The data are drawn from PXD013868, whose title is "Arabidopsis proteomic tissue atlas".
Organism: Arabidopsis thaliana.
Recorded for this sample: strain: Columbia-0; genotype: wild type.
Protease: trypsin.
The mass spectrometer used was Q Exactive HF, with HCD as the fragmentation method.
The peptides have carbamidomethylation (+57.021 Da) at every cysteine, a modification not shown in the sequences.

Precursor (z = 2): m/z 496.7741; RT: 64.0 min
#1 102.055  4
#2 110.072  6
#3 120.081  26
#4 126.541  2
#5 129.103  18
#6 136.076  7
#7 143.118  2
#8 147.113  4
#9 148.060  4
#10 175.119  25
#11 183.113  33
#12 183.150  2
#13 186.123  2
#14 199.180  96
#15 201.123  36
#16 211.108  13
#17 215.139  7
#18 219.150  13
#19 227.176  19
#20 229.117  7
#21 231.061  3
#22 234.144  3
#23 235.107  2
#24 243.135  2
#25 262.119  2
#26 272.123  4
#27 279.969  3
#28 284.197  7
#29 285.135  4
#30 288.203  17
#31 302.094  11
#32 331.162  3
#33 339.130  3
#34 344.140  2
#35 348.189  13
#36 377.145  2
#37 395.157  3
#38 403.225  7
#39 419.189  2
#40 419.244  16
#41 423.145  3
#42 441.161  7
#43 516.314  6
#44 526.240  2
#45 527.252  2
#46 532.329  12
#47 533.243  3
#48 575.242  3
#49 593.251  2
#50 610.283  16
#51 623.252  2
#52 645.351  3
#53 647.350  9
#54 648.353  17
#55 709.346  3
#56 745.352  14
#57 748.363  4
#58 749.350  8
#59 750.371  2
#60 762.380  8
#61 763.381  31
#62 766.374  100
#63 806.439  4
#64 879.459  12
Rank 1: IIGVDFNSK, probability 99%
Modifications: none | Formula: C45H73N11O14 | Error: -0.2 ppm | Backbone bonds with an ion: 7 of 8 | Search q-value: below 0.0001 | Neutral mass: 991.534 Da | Order taken from the database: D5-F6
Peaks accounted for:
| m/z | ion |
|---|---|
| 120.081 | F immonium |
| 129.103 | y1-H2O+ |
| 147.113 | y1+ |
| 199.180 | a2+ |
| 227.176 | b2+ |
| 234.144 | y2+ |
| 262.119 | internal FN |
| 272.123 | internal GVD |
| 284.197 | b3+ |
| 331.162 | y3-NH3+ |
| 348.189 | y3+ |
| 377.145 | internal DFN |
| 419.189 | internal GVDF |
| 593.251 | y5-NH3+ |
| 610.283 | y5+ |
| 709.346 | y6+ |
| 748.363 | y7-H2O+ |
| 749.350 | y7-NH3+ |
| 766.374 | y7+ |
| 879.459 | y8+ |
Looks chimeric with: EVDDLMIR (2+), giving y1+ 175.119, b2+ 229.117, y2+ 288.203, y3+ 419.244, y4+ 532.329, y5+ 647.350, y6+ 762.380